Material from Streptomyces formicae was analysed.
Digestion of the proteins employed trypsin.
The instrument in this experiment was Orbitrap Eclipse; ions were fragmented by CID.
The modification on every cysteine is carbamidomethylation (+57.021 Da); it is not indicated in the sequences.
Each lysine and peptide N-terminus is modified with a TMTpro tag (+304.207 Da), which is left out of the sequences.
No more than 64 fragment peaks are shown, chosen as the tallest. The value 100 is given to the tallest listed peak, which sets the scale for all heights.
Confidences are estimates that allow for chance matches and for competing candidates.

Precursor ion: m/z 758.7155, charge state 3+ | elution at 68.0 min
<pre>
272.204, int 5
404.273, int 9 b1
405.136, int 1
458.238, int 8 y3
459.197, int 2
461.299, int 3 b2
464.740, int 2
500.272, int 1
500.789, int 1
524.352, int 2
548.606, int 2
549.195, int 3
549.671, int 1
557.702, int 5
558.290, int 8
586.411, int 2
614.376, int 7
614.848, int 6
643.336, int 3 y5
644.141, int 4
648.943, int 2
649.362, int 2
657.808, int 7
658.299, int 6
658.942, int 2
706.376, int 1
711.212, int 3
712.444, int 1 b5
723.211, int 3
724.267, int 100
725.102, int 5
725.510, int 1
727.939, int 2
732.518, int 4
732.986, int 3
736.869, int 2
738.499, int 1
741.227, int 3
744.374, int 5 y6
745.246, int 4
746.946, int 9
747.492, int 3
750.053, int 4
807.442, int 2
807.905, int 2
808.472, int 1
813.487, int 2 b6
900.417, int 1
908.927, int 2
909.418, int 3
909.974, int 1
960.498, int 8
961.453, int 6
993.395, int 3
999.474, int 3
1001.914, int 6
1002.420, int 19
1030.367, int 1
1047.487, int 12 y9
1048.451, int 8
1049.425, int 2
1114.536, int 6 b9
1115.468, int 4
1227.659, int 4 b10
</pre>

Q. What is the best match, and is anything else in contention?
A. VGPPGTDADLSDTTGQWPR - 99%

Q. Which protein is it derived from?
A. Monooxygenase (KY5_6676, A0A291QJQ1), residues 486 to 504.

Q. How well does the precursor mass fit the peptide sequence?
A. m/z (calc) = 758.7156; error = -0.1 ppm.

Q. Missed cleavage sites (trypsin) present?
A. No, none.